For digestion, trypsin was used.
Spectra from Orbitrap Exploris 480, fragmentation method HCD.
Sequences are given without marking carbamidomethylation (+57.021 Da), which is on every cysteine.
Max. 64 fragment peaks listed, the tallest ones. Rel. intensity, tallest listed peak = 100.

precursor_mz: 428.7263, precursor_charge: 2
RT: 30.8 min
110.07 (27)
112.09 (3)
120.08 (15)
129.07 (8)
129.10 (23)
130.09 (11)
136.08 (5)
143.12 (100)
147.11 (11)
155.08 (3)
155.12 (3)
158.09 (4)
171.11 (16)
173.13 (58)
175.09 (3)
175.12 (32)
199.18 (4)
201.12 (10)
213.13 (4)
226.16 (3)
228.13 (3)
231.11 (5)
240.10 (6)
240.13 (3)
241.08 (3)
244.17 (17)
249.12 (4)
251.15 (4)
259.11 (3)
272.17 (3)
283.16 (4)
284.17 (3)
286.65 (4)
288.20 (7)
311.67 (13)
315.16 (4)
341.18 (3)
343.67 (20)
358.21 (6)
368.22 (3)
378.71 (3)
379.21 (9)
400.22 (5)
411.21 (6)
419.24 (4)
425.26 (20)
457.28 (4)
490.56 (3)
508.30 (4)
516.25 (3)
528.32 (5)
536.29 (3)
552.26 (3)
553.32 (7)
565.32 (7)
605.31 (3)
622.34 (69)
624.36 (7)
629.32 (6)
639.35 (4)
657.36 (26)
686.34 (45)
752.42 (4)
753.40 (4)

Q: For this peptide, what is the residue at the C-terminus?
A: R = arginine.

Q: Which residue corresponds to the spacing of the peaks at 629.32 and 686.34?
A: A residue mass of 57.02, that of glycine (G), matches the observed gap of 57.02.

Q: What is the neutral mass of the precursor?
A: 855.438 Da, found by subtracting 1.00728 from the m/z and multiplying the difference by 2.

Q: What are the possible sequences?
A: GLGGM[Oxidation]LHR
Estimated confidence: 0.98

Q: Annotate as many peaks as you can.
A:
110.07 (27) Imm-H
112.09 (3) Imm-R-NH3
120.08 (15) none
129.07 (8) none
129.10 (23) none
130.09 (11) none
136.08 (5) none
143.12 (100) a2
147.11 (11) none
155.08 (3) none
155.12 (3) none
158.09 (4) y1-NH3
171.11 (16) b2
173.13 (58) none
175.09 (3) none
175.12 (32) y1
199.18 (4) none
201.12 (10) none
213.13 (4) none
226.16 (3) none
228.13 (3) b3
231.11 (5) none
240.10 (6) none
240.13 (3) none
241.08 (3) none
244.17 (17) none
249.12 (4) none
251.15 (4) none
259.11 (3) none
272.17 (3) none
283.16 (4) y5-CH4SO++
284.17 (3) none
286.65 (4) y4++
288.20 (7) none
311.67 (13) y6-CH4SO++
315.16 (4) y5++
341.18 (3) none
343.67 (20) y6++
358.21 (6) none
368.22 (3) y7-CH4SO++
378.71 (3) none
379.21 (9) none
400.22 (5) y7++
411.21 (6) none
419.24 (4) none
425.26 (20) y3
457.28 (4) none
490.56 (3) none
508.30 (4) y4-CH4SO
516.25 (3) none
528.32 (5) none
536.29 (3) none
552.26 (3) none
553.32 (7) none
565.32 (7) y5-CH4SO
605.31 (3) none
622.34 (69) y6-CH4SO
624.36 (7) none
629.32 (6) y5
639.35 (4) none
657.36 (26) none
686.34 (45) y6
752.42 (4) none
753.40 (4) none

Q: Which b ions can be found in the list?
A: b2 and b3.